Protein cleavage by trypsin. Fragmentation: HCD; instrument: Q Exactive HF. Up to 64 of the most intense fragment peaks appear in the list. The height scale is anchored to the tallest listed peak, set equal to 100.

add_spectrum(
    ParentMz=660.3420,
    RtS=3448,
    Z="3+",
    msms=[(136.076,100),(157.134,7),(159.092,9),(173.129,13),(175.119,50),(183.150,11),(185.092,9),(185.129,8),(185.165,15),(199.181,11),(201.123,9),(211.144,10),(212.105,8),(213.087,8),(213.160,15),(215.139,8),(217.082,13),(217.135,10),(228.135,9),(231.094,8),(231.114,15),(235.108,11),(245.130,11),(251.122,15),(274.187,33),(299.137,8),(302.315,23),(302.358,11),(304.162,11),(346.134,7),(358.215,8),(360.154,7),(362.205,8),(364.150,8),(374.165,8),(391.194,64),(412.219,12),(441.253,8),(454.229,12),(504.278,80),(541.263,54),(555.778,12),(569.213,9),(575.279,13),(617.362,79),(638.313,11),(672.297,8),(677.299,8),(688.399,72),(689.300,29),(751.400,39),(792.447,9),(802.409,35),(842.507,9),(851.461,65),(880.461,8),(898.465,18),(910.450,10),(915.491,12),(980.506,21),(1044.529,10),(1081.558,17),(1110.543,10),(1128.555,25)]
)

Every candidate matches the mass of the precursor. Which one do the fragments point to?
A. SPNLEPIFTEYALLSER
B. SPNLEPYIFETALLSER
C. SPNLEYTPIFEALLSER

Choice A (SPNLEPIFTEYALLSER). How many b and y ions does each candidate match? 17 for A, 11 for B and 10 for C.

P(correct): 99%
Assignments: 136.076 Y immonium | 157.134 int. AL-28 | 173.129 int. LS-28 | 175.119 y1 | 183.150 int. PI-28 | 185.092 b2 | 185.129 int. AL | 201.123 int. LS | 211.144 int. PI | 212.105 int. PN | 217.082 int. SE | 228.135 int. NL | 235.108 int. YA | 299.137 b3 | 304.162 y2 | 358.215 int. PIF | 362.205 int. IFT | 364.150 int. EYA | 374.165 y3-17 | 391.194 y3 | 412.219 b4 | 454.229 int. PNLE | 504.278 y4 | 541.263 b5 | 617.362 y5 | 638.313 b6 | 688.399 y6 | 751.400 b7 | 851.461 y7 | 880.461 b8-18 | 898.465 b8 | 980.506 y8 | 1081.558 y9 | 1110.543 b10-18 | 1128.555 b10